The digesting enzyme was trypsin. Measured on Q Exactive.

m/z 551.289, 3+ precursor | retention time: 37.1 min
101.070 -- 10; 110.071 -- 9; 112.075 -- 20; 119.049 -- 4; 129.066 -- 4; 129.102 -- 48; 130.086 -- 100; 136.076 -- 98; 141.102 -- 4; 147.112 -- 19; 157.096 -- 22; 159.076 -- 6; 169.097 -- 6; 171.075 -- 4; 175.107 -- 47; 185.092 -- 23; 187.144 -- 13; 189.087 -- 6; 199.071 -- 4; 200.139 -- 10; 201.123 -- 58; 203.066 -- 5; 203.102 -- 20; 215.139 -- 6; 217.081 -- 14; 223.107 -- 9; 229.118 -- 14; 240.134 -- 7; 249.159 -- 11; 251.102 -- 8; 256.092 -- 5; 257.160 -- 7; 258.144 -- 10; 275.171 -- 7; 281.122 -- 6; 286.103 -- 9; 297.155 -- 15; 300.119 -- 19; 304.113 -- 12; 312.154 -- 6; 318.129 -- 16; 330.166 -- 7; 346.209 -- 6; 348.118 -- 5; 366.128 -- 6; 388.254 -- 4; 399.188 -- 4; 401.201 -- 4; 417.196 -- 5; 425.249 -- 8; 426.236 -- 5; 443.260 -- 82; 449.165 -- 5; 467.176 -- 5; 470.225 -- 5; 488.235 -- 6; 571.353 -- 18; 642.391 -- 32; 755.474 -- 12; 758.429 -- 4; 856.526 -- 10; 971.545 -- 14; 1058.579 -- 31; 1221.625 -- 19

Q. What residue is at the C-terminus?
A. K, that is, lysine.

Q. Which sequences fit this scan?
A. TTDIYSDTLAKPAQK
Confidence: almost certain

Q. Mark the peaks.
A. 147.112: y1, 275.171: y2, 346.209: y3, 443.260: y4, 571.353: y5, 642.391: y6, 755.474: y7, 856.526: y8, 971.545: y9, 1058.579: y10, 203.102: b2, 318.129: b3, 129.102: y1-H2O, 130.086: y1-NH3, 257.160: y2-H2O, 258.144: y2-NH3, 425.249: y4-H2O, 426.236: y4-NH3, 185.092: b2-H2O, 300.119: b3-H2O, 175.107: a2, 141.102: internal PA-CO, 169.097: internal PA, 187.144: internal TL-CO, 189.087: internal TD-CO, 199.071: internal TD-H2O, 200.139: internal AK, 201.123: internal DI-CO, 203.066: internal SD, 215.139: internal TL, 217.081: internal TD, 223.107: internal YS-CO, 229.118: internal DI, 251.102: internal YS, 286.103: internal SDT-H2O, 297.155: internal PAQ, 304.113: internal SDT, 312.154: internal TDI-H2O, 330.166: internal TDI, 348.118: internal YSD-H2O, 366.128: internal YSD, 401.201: internal DTLA, 417.196: internal SDTL, 467.176: internal YSDT, 101.070: imm(Q), 136.076: imm(Y)

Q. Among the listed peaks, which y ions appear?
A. y1, y2, y3, y4, y5, y6, y7, y8, y9 and y10.

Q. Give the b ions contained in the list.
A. b2 and b3.

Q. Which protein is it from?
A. Probable endolytic peptidoglycan transglycosylase RlpA (rlpA, A0AA87NSI9, Treponema medium), residues 130 to 144.

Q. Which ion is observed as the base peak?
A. At m/z 130.086: y1-NH3, corresponding to the last residue (K), charge 1+ after loss of ammonia.